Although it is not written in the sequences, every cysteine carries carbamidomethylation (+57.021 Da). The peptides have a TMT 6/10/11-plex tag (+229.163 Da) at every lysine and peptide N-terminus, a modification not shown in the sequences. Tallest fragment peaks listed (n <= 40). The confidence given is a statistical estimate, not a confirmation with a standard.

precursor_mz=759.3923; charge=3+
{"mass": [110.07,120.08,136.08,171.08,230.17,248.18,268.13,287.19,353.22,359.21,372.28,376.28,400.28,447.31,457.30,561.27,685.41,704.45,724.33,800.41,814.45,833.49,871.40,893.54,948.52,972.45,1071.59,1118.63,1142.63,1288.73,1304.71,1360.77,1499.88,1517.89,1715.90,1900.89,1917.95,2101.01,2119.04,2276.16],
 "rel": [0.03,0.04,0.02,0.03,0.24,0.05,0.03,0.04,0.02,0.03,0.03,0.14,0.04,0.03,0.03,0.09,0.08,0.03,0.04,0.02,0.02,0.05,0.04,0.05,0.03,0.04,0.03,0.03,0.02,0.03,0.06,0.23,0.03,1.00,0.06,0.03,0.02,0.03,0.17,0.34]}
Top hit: ESDYFTPQGEFRVDK
Estimated probability: 0.99
Calculated monoisotopic mass: 2275.1527 Da
Explained intensity: 37%
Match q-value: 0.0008
Protein match: Dolichyl-diphosphooligosaccharide--protein glycosyltransferase subunit STT3B (STT3B, Q8TCJ2)
Residues: 692-706
Taxon: Homo sapiens
Residues whose order the peaks leave open: S2-D3, P7-E10, F11-D14
Marked peaks:
120.08 → immonium F
136.08 → immonium Y
230.17 → cleaved tag
359.21 → b1
376.28 → y1
561.27 → b3
724.33 → b4
871.40 → b5
893.54 → y5
972.45 → b6
1304.71 → y9
1715.90 → y12
1900.89 → b14
1917.95 → y14
2276.16 → p

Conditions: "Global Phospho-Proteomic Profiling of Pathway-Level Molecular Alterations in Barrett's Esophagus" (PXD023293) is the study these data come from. Organism: Homo sapiens. Experimental condition: material: esophageal biopsy; multiplexed: Barrett's esophagus, paired adjacent normal and non-Barrett's control biopsies. Enzyme: trypsin. Instrument of acquisition: Q Exactive HF-X. The peak lists were processed by MaxQuant, which moves fragments of known charge to their 1+ m/z.